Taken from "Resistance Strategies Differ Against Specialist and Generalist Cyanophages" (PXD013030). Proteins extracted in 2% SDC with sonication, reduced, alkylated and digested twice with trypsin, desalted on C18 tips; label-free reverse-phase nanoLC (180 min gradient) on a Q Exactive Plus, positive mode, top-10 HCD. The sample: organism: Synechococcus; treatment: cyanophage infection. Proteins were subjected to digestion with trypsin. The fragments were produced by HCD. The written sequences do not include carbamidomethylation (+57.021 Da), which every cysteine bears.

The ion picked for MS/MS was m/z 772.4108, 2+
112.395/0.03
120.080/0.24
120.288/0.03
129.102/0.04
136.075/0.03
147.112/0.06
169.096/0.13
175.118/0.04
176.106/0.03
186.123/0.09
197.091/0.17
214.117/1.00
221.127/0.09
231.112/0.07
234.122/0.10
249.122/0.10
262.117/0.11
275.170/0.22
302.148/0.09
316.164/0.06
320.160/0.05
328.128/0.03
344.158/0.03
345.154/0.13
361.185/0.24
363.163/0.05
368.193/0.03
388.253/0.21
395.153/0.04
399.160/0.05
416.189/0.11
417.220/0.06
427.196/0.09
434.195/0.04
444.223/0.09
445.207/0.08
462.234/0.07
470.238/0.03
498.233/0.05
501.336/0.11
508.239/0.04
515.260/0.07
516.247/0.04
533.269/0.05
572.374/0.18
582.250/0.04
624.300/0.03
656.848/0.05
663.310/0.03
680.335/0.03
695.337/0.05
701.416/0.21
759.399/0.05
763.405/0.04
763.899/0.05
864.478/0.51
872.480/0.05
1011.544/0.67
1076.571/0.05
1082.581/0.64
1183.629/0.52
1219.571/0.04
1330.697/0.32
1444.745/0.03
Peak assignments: y1 +K = 147.112; y3 +GA = 275.170; y4 +L = 388.253; y5 +L = 501.336; y6 +A = 572.374; y7 +E = 701.416; y8 +Y = 864.478; y9 +F = 1011.544; y10 +A = 1082.581; y11 +T = 1183.629; y12 +F = 1330.697; y13 +N = 1444.745; b2 +VN = 214.117; b3 +F = 361.185; b4 +T = 462.234; b5 +A = 533.269; b6 +F = 680.335; y1-H2O = 129.102; y12-H2O++ = 656.848; b2-NH3 = 197.091; b3-NH3 = 344.158; b4-H2O = 444.223; b4-NH3 = 445.207; b5-H2O = 515.260; b5-NH3 = 516.247; b6-NH3 = 663.310; a2 = 186.123; p-H2O++ = 763.405; p-NH3++ = 763.899; int FT-CO = 221.127; int FT-H2O = 231.112; int NF-CO = 234.122; int FT = 249.122; int NF = 262.117; int FTA-H2O = 302.148; int FTA = 320.160; int NFT-H2O = 345.154; int NFT = 363.163; F immonium = 120.080; Y immonium = 136.075
Candidate: VNFTAFYEALLGAK
ID confidence: high
Formula: C74H110N16O20; Matched intensity: 85%; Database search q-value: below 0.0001; Order not fixed by the main ion series: G12-A13